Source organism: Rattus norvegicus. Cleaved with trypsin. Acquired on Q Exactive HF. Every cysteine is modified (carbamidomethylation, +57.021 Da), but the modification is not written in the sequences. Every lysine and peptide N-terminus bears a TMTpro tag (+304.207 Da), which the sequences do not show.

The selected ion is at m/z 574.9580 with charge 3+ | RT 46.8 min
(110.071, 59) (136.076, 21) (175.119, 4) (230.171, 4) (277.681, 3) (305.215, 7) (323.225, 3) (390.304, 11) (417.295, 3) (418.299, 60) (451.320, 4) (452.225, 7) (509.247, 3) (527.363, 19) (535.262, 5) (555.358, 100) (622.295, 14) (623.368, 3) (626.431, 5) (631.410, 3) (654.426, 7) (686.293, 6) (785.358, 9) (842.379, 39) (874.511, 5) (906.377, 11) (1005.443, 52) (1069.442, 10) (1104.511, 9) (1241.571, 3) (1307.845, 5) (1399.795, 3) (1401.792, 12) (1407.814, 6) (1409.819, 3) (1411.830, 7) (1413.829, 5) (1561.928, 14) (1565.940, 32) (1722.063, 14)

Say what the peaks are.
175.119 y1, 452.225 y4, 686.293 y6, 906.377 y8, 1069.442 y9, 418.299 b1, 555.358 b2, 654.426 b3, 874.511 b5, 535.262 y5-CH4SO, 622.295 y6-CH4SO, 785.358 y7-CH4SO, 842.379 y8-CH4SO, 1005.443 y9-CH4SO, 1104.511 y10-CH4SO, 1241.571 y11-CH4SO, 390.304 a1, 527.363 a2, 626.431 a3, 110.071 H immonium, 136.076 Y immonium, 305.215 whole tag

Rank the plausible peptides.
IHVYGYSM[Oxidation]GYGR [99%]

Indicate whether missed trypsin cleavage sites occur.
Missed sites: 0.